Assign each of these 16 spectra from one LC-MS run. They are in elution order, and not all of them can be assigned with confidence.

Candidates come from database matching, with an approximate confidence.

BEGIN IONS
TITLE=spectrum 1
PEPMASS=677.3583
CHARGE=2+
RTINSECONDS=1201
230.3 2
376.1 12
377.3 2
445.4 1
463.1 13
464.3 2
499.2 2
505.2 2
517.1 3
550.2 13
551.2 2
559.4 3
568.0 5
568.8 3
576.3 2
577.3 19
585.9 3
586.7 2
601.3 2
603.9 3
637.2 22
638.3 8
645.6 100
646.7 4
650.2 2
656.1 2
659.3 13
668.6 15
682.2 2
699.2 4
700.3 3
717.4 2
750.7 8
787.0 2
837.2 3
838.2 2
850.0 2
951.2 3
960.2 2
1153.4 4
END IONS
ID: TVSDNSLSSSK[+229.1629]
How sure: 0.99
Measured neutral mass: 1352.702 Da
Fragment annotation: y4 (637.2), y9^2 (577.3), y2 (463.1), y3 (550.2), y1 (376.1), y4+i (638.3), b7-H2O (699.2), y9 (1153.4), y6 (837.2), b6-H2O (585.9), y7 (951.2), b5 (517.1), b6 (603.9), y1+i (377.3), b7 (717.4), b5-H2O (499.2), y3+i (551.2), y6+i (838.2), b10-H2O (960.2)

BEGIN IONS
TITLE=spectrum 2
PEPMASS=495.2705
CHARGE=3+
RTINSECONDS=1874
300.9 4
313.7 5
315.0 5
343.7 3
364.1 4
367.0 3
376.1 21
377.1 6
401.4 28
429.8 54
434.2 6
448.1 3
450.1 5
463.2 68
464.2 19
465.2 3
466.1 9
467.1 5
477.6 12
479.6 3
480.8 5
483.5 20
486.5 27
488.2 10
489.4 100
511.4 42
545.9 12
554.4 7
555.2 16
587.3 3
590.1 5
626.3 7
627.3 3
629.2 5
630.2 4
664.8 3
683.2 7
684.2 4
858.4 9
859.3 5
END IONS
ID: [+229.1629]-HVYGN[+0.9840]GYSK[+229.1629]
How sure: 0.98
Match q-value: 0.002
Measured neutral mass: 1482.790 Da
Fragment annotation: prec-H2O^3 (489.4), y2 (463.2), b6^2 (429.8), b7^2 (511.4), b5^2 (401.4), y1 (376.1), y2+i (464.2), b8^2 (555.2), b8-H2O^2 (545.9), b6 (858.4), b2 (466.1), y4 (683.2), y3 (626.3), y1+i (377.1), b6+i (859.3), b3 (629.2), y3^2 (313.7), b3^2 (315.0), y3+i (627.3), b4^2 (343.7)

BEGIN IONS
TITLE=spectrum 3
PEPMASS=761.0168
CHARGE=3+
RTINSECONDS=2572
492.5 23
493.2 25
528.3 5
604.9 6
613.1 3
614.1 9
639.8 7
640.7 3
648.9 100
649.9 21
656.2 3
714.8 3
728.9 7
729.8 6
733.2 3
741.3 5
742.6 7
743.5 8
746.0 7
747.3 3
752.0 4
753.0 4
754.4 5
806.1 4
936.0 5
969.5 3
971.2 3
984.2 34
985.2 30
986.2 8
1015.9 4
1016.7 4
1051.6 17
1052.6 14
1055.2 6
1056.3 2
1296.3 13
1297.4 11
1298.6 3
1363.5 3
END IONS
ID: [+229.1629]-QGPQLTDQQAPPHQDC[+57.0215]AC[+57.0215] via the M+1 peak
How sure: 0.90
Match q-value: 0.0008
Measured neutral mass: 2280.029 Da (M+1 peak)
Fragment annotation: b10^2 (648.9), y8 (984.2), y8^2 (493.2), b17^2 (1051.6), b10 (1296.3), b10+i (1297.4), b12^2 (746.0), b10-H2O^2 (639.8), y9 (1055.2), y9^2 (528.3), b15^2 (936.0), b16^2 (1015.9), b9^2 (613.1), y11^2 (656.2), b7 (969.5), y9+i (1056.3)

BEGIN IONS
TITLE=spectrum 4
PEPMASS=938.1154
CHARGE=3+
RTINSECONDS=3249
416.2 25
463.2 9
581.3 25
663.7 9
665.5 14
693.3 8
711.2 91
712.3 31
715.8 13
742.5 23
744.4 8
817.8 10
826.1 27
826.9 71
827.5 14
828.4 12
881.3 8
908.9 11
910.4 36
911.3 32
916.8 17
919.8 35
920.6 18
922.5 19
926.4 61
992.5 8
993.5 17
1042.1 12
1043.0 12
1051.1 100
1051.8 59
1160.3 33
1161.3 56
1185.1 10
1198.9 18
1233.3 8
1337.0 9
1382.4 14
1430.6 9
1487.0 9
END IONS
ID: [+229.1629]-GEPPTPPSPAPATGPSGSSSGSSEGSSGR via the M+1 peak
How sure: 0.90
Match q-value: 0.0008
Measured neutral mass: 2811.324 Da (M+1 peak)
Fragment annotation: y24^2 (1051.1), b5 (711.2), y21^2 or y10 (910.4), b10 (1160.3), b5+i (712.3), y19^2 (826.1), b2 (416.2), y17^2 (742.5), y27^2 (1198.9), y23-H2O^2 (993.5), y16 (1382.4), y15^2 (663.7), y5 (463.2), b5-H2O (693.3), b8 (992.5)

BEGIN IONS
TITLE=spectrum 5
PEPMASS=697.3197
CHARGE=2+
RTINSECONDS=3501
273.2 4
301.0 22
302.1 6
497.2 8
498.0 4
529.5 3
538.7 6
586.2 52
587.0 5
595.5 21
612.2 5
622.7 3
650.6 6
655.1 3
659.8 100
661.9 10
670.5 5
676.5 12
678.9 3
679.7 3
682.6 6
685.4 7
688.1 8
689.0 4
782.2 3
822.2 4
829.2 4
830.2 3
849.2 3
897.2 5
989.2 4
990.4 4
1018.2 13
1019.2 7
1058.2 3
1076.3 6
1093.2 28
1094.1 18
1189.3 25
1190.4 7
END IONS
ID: [+229.1629]-APVN[+0.9840]GC[+57.0215]C[+57.0215]SLEG
How sure: 0.98
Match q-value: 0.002
Measured neutral mass: 1392.625 Da
Fragment annotation: y10 (1093.2), b9 (1189.3), b1 (301.0), y10+i (1094.1), prec-H2O^2 (688.1), b3 (497.2), b9+i (1190.4), y8 (897.2), b4 (612.2), a1 (273.2), b6 (829.2), b7 (989.2), b8-H2O (1058.2), y7 (782.2)

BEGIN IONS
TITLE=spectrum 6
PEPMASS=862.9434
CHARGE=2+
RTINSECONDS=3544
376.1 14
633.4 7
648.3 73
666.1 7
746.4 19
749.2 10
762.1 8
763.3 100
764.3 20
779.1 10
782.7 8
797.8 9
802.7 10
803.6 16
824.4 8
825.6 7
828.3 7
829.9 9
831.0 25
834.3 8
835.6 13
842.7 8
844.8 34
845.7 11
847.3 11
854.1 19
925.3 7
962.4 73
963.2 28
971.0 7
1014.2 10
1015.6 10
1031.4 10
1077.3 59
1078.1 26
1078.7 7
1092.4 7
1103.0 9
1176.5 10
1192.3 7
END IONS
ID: [+229.1629]-TAMDN[+0.9840]SEIAGEK[+229.1629]
How sure: 0.99
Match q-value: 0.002
Measured neutral mass: 1723.872 Da
Fragment annotation: b5 (763.3), y7 (962.4), b4 (648.3), y8 (1077.3), y7+i (963.2), b5+i (764.3), y5 (746.4), prec-H2O^2 (854.1), y1 (376.1), b8 (1092.4), y4 (633.4)

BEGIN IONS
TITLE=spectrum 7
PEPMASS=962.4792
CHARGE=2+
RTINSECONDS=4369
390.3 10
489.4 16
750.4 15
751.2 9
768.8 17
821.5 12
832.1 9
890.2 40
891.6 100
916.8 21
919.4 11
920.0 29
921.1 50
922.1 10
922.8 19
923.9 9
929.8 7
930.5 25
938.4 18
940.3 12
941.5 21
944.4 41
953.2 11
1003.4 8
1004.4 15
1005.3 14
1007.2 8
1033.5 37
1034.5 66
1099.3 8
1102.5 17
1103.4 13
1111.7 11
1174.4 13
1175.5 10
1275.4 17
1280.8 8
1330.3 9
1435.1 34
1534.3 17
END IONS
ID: [+229.1629]-C[+57.0215]VC[+57.0215]TAVIPAQSTC[+57.0215]AR via the M+1 peak
How sure: 0.85
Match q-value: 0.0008
Measured neutral mass: 1922.944 Da (M+1 peak)
Fragment annotation: y8 (890.2), b7 (1033.5), y13 (1435.1), y10 (1102.5), b2 (489.4), b4 (750.4), y10+i (1103.4), b5 (821.5), prec-H2O^2 (953.2), b1 (390.3), y9 (1003.4)

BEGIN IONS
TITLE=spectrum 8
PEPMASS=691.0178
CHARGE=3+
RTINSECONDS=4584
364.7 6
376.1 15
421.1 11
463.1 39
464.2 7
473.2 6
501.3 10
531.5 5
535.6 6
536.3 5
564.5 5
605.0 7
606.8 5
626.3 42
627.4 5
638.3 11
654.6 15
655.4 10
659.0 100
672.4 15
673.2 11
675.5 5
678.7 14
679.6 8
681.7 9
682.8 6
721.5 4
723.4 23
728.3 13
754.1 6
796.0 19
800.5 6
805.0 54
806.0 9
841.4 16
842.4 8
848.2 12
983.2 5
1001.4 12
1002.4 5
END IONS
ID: [+229.1629]-AAC[+57.0215]PVLC[+57.0215]SGN[+0.9840]GQYSK[+229.1629]
How sure: 0.90
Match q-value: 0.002
Measured neutral mass: 2070.032 Da
Fragment annotation: b11^2 (659.0), b13^2 (805.0), y3 (626.3), y2 (463.1), b12^2 (723.4), b13-H2O^2 (796.0), b6 (841.4), y10^2 (672.4), y1 (376.1), b5 (728.3), b7 (1001.4), b14^2 (848.2), b7^2 (501.3), b6+i (842.4), y2+i (464.2), y9-H2O^2 (606.8), y3+i (627.4), b7+i (1002.4)

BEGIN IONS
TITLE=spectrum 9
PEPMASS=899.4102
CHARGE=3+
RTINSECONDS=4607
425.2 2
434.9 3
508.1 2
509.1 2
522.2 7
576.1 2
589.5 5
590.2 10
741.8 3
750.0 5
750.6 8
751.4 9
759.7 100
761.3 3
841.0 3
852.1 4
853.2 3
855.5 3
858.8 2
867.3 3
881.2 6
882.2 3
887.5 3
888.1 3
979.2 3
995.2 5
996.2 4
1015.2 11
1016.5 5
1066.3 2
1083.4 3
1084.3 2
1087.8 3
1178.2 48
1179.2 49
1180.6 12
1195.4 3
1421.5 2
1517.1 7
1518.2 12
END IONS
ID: [+229.1629]-ESYQDYYPPETNGNTGGASPYR via the M+1 peak
How sure: 0.80
Lower-ranked matches: [+229.1629]-ESYQDYYPPETN[+0.9840]GNTGGASPYR (confidence 0.05)
Either deamidation, or the instrument picked a heavier isotope.
Measured neutral mass: 2695.209 Da (M+1 peak)
Fragment annotation, taking the likeliest candidate: y15^2 (759.7), b20^2 (1179.2), b7 (1178.2), b6 (1015.2), b7^2 (590.2), b10^2 (751.4), b5 (852.1), y3 (434.9), y10 (979.2), y5-NH3 (576.1)

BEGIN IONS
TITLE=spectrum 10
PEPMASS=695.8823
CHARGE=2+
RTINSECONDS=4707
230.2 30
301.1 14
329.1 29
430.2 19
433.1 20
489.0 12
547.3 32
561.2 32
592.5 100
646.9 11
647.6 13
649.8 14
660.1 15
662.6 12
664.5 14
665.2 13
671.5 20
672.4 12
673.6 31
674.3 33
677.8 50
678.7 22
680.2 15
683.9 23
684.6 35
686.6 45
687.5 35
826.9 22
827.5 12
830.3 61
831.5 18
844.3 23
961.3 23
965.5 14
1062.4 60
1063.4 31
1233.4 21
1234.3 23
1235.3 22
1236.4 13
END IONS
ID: [+229.1629]-VTMPGETLASR
How sure: 0.60
Measured neutral mass: 1389.750 Da
Fragment annotation: y8 (830.3), y10 (1062.4), prec-H2O^2 (686.6), b3 (561.2), y5 (547.3), y10+i (1063.4), b1 (329.1), y9 (961.3), b6 (844.3), b2 (430.2), y8+i (831.5), a1 (301.1)

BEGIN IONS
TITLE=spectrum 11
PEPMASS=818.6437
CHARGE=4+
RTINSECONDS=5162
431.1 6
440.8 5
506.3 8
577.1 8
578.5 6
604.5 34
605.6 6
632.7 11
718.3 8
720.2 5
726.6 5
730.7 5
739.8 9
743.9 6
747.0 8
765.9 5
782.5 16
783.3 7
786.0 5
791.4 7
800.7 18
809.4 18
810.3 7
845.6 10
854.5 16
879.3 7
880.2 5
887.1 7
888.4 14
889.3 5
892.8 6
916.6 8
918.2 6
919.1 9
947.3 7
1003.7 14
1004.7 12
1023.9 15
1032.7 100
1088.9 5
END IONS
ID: [+229.1629]-GSAFTSVSQLGGGGGAGTAGTAGGSGGGQTAASDER via the M+1 peak
How sure: 0.90
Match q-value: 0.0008
Measured neutral mass: 3270.546 Da (M+1 peak)
Fragment annotation: y26^2 (1032.7), b10^2 (604.5), b16^2 (782.5), y20^2 (854.5), y26-NH3^2 or y26-H2O^2 (1023.9), y25^2 (1003.7), y17^2 (739.8), b15^2 (747.0), b20-H2O^2 (916.6), y4 (506.3), y5 (577.1), b7 (879.3), y22^2 (918.2), y27^2 (1088.9), b7+i (880.2)

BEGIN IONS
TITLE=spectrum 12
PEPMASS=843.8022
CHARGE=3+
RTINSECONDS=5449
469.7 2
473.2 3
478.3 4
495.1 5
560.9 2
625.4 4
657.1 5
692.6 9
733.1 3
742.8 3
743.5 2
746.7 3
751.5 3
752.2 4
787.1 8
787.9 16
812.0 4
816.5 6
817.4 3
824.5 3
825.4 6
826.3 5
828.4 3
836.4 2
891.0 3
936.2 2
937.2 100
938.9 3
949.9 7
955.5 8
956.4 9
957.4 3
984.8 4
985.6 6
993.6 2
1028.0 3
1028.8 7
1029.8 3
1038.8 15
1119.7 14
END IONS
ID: [+229.1629]-NHSPSPPVTPTSAAPNLASPK[+229.1629] via the M+1 peak
How sure: 0.30
Measured neutral mass: 2528.385 Da (M+1 peak)
Fragment annotation: y7 (955.5), b5 (752.2), y2 (473.2)

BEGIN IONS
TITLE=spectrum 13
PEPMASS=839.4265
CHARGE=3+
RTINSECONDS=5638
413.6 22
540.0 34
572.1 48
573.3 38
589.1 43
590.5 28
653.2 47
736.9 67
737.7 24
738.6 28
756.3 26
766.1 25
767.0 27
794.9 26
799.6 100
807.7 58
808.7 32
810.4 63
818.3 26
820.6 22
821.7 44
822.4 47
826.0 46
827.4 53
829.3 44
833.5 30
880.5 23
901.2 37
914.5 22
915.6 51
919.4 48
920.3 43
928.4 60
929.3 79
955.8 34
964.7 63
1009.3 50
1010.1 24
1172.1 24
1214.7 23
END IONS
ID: [+229.1629]-AGITPSYPQGSSWEHVSNNVR via the M+1 peak
How sure: 0.45
Lower-ranked matches: [+229.1629]-AGITPSYPQGSSWEHVSN[+0.9840]NVR (confidence 0.05)
Either deamidation, or the instrument picked a heavier isotope.
Measured neutral mass: 2515.258 Da (M+1 peak)
Fragment annotation, taking the likeliest candidate: b7 (919.4), b4 (572.1), y5 (589.1), b6 (756.3), y15^2 (880.5), b15^2 (914.5)

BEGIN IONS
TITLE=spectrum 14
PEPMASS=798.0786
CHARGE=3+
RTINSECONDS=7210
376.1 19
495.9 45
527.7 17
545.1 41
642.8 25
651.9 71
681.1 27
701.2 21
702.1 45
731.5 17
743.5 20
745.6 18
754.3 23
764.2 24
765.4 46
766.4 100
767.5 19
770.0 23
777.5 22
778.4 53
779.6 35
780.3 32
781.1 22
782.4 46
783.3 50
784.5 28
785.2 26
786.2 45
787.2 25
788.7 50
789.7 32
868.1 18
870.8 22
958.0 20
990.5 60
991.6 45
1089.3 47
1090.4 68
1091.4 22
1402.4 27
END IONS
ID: [+229.1629]-YSQAPTLPSGAPLDPYGAGSGR via the M+1 peak
How sure: 0.60
Measured neutral mass: 2391.214 Da (M+1 peak)
Fragment annotation: b11^2 (651.9), b7 (990.5), y11 (1089.3), b7+i (991.6), y11^2 (545.1), b11-H2O^2 (642.8), y8 (764.2), y15^2 (701.2), y4 (376.1)

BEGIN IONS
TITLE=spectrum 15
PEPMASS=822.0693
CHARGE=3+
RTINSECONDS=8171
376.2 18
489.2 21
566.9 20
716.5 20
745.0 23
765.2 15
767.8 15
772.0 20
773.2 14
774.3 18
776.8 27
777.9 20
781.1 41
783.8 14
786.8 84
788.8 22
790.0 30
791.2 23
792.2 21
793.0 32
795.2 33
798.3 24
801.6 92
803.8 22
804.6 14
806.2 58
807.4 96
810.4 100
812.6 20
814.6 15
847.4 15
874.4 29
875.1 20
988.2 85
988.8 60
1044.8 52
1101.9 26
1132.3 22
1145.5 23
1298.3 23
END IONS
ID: [+229.1629]-LSEDEEAEVQEQMNLLNSR via the M+1 peak
How sure: 0.90
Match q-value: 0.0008
Measured neutral mass: 2463.186 Da (M+1 peak)
Fragment annotation: b15^2 (988.2), b16^2 (1044.8), b13^2 (874.4), b17^2 (1101.9), b11^2 (745.0), b18^2 (1145.5), b8 (1132.3), y4 (489.2), b8^2 (566.9), y6 (716.5), y3 (376.2), y7 (847.4)

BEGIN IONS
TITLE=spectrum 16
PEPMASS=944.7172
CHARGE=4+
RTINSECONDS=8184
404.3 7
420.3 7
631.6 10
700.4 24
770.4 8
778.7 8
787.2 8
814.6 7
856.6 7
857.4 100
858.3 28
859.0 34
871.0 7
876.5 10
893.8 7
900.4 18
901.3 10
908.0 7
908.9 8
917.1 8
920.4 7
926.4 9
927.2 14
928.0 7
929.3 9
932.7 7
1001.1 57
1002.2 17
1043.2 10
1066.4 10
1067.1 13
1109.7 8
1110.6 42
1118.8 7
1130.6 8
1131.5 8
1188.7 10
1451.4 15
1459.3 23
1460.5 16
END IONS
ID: [+229.1629]-VLSQTVPSSGTNGVSMPADC[+57.0215]TGPATSVSPENLTQR via the M+1 peak
How sure: 0.75
Lower-ranked matches: [+229.1629]-VLSQTVPSSGTN[+0.9840]GVSMPADC[+57.0215]TGPATSVSPENLTQR (confidence 0.10)
Either deamidation, or the instrument picked a heavier isotope.
Measured neutral mass: 3774.840 Da (M+1 peak)
Fragment annotation, taking the likeliest candidate: y7 (857.4), y19^2 (1001.1), y7+i (858.3), y13^2 (700.4), b22^2 (1188.7), y5 (631.6), y20^2 (1066.4), y8-H2O or a7 (926.4), y17^2 (917.1), b20^2 (1109.7), y10 (1130.6), y17-H2O^2 (908.0), y3 (404.3)

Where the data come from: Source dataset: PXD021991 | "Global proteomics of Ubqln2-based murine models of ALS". Species listed for the study: Homo sapiens and Mus musculus. The proteins underwent trypsin digestion. Fragmentation method: CID. Fragment tolerance: 0.5 m/z.